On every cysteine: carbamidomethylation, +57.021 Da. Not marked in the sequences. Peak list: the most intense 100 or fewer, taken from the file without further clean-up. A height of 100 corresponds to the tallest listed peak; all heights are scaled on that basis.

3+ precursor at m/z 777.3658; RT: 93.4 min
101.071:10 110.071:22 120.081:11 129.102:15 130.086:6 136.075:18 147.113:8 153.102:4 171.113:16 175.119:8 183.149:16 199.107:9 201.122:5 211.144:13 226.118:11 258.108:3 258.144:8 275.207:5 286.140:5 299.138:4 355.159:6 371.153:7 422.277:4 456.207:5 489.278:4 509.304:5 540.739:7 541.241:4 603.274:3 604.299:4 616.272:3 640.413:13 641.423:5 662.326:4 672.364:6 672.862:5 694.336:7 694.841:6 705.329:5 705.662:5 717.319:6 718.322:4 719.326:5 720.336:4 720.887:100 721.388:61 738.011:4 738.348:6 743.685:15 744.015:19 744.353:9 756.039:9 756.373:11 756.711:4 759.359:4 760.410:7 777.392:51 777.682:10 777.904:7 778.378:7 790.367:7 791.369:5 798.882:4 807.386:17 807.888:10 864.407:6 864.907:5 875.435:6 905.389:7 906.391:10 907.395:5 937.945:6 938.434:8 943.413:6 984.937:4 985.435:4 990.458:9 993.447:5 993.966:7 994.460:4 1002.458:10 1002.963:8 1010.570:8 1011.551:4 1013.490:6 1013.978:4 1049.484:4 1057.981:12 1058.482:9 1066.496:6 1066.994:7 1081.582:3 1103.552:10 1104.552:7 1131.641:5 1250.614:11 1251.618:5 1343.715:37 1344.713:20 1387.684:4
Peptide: TPQEFNPEHFLDDNHSFKK
Match confidence: 99%
Elemental formula: C105H148N28O33
Intensity explained: 39%
Bond coverage: 16 of 18
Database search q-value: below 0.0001
Protein: Cytochrome P450 2F2 (Cyp2f2, P33267)
Protein positions: 404-422
Species: Mus musculus
Precursor neutral mass: 2329.076 Da
Order not fixed by the main ion series: P7-E8, N14-H15
Marked peaks: {"101.071": "immonium Q", "110.071": "immonium H", "120.081": "immonium F", "129.102": "y1-18", "130.086": "y1-17", "147.113": "y1", "171.113": "a2", "199.107": "b2", "275.207": "y2", "355.159": "int PQE", "422.277": "y3", "456.207": "b4", "509.304": "y4", "540.739": "b9^2+", "541.241": "b9^2+ iso1", "603.274": "b5", "616.272": "int PQEFN", "694.336": "y11^2+", "694.841": "y11^2+ iso1", "717.319": "b6", "718.322": "b6 iso1", "719.326": "b12-18^2+", "743.685": "y18^3+", "744.015": "y18^3+ iso1", "744.353": "y18^3+ iso2", "760.410": "y6", "798.882": "y13-17^2+", "807.386": "y13^2+", "807.888": "y13^2+ iso1", "864.407": "y14^2+", "864.907": "y14^2+ iso1", "875.435": "y7", "937.945": "y15^2+", "943.413": "b8", "990.458": "y8", "993.447": "y16-18^2+", "1002.458": "y16^2+", "1002.963": "y16^2+ iso1", "1057.981": "y17-17^2+", "1058.482": "y17-17^2+ iso1", "1066.496": "y17^2+", "1066.994": "y17^2+ iso1", "1103.552": "y9", "1104.552": "y9 iso1", "1250.614": "y10", "1251.618": "y10 iso1", "1387.684": "y11"}

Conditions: Species sampled: Mus musculus. Conditions of this sample: genotype: wild type; material: lung; extract: integral membrane fraction (carbonate-extracted); time: adult. The digesting enzyme was trypsin.